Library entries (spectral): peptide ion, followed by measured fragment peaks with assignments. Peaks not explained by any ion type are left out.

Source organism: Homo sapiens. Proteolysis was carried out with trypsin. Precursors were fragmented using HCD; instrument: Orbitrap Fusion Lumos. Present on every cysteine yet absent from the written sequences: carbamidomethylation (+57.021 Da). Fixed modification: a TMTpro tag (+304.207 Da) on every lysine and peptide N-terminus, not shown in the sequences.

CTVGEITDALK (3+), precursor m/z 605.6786
159.076 [3] [internal GE-CO]
187.071 [9] [internal GE]
189.086 [5] [internal TD-CO]
197.128 [3] [internal IT-H2O]
215.139 [3] [internal IT]
217.081 [10] [internal TD]
282.705 [2] [y2++]
288.118 [6] [internal TDA]
305.214 [6] [tag ion]
312.155 [4] [internal ITD-H2O]
330.165 [2] [internal ITD]
401.203 [2] [internal GEIT]
451.319 [100] [y1]
465.245 [9] [b1]
538.297 [2] [a2]
548.282 [5] [b2-H2O]
564.403 [37] [y2]
566.292 [19] [b2]
635.440 [18] [y3]
637.366 [5] [a3]
647.350 [4] [b3-H2O]
665.361 [30] [b3]
722.382 [23] [b4]
750.467 [12] [y4]
823.430 [7] [a5]
851.424 [70] [b5]
851.516 [8] [y5]
964.508 [6] [b6]
P(correct): 99%

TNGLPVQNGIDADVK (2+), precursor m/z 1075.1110
305.214 [8] [tag ion]
325.187 [6] [internal PVQ]
406.262 [16] [b1]
451.320 [35] [y1]
520.305 [16] [b2]
550.388 [39] [y2]
577.327 [41] [b3]
662.416 [48] [a4]
665.415 [12] [y3]
690.411 [100] [b4]
736.453 [31] [y4]
851.477 [23] [y5]
858.536 [11] [a6]
886.531 [22] [b6]
1014.584 [13] [b7]
1021.582 [20] [y7]
1066.099 [13] [precursor-H2O++]
1066.597 [20] [precursor-NH3++]
1128.633 [10] [b8]
1135.626 [21] [y8]
1246.663 [10] [y9-NH3]
1263.687 [15] [y9]
1413.768 [14] [b11]
1441.796 [6] [y11-H2O]
1442.785 [8] [y11-NH3]
1459.808 [49] [y11]
1599.834 [13] [b13]
1698.912 [9] [b14]
P(correct): 99%

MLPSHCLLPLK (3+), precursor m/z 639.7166
110.071 [29] [imm H]
305.214 [9] [tag ion]
331.232 [4] [y3++]
426.739 [12] [b5-H2O++]
435.745 [23] [b5++]
451.320 [37] [y1]
515.760 [51] [b6++]
549.339 [28] [b2]
564.404 [14] [y2]
572.302 [11] [b7++]
661.456 [100] [y3]
715.413 [11] [b4-H2O]
733.424 [26] [b4]
774.540 [16] [y4]
870.480 [6] [b5]
871.484 [6] [b5 isotope]
887.625 [8] [y5]
1047.656 [4] [y6]
P(correct): 99%

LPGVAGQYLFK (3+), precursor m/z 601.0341
120.081 [5] [imm F]
136.075 [43] [imm Y]
257.124 [14] [internal AGQ]
305.214 [7] [tag ion]
390.303 [9] [a1]
418.298 [70] [b1]
451.319 [60] [y1]
510.266 [9] [internal PGVAGQ]
572.372 [64] [b3]
598.388 [100] [y2]
643.446 [10] [a4]
671.441 [75] [b4]
711.472 [34] [y3]
742.478 [23] [b5]
799.499 [16] [b6]
874.536 [10] [y4]
927.558 [26] [b7]
P(correct): 99%

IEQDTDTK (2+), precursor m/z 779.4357
305.214 [39] [tag ion]
390.304 [34] [a1]
418.299 [77] [b1]
451.320 [48] [y1]
519.347 [6] [a2]
547.341 [50] [b2]
552.368 [100] [y2]
667.395 [22] [y3]
675.400 [25] [b3]
768.443 [68] [y4]
770.430 [25] [precursor-H2O++]
790.427 [74] [b4]
883.469 [32] [y5]
891.474 [15] [b5]
993.517 [7] [y6-H2O]
994.503 [9] [y6-NH3]
1006.501 [92] [b6]
1011.527 [26] [y6]
1089.538 [5] [b7-H2O]
1107.550 [24] [b7]
1122.560 [12] [y7-H2O]
1140.570 [66] [y7]
P(correct): 99%